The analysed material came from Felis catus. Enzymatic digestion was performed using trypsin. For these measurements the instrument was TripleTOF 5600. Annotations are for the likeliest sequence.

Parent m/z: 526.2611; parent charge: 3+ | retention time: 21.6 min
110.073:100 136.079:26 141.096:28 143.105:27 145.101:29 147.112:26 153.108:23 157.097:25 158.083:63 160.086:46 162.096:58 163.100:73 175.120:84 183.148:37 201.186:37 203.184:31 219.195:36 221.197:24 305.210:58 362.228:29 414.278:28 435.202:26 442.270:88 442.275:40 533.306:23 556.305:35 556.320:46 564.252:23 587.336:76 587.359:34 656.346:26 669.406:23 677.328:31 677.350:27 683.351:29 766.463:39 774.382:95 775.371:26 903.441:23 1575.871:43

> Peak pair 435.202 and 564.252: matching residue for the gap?
The match is glutamate (E): gap 129.050, residue mass 129.043.

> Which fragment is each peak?
y1 +R 175.120; y3 +ME 435.202; y4 +E 564.252; y5 +L 677.328; y6 +P 774.382; y7 +E 903.441; b1 +(itraq8)-H 442.270; b3-H2O 656.346; a1 414.278; immonium H 110.073

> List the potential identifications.
(itraq8)-HMTEPLEMER, 99%

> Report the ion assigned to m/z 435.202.
Peak m/z 435.202 -> y3: the last 3 residues (MER), charge 1+.

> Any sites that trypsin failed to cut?
No missed cleavages.

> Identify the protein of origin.
superoxide dismutase (CYGB, A0ABI7YZ98), residues 65 to 74.

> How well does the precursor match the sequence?
The computed m/z is 526.2637; the error is therefore -4.9 ppm.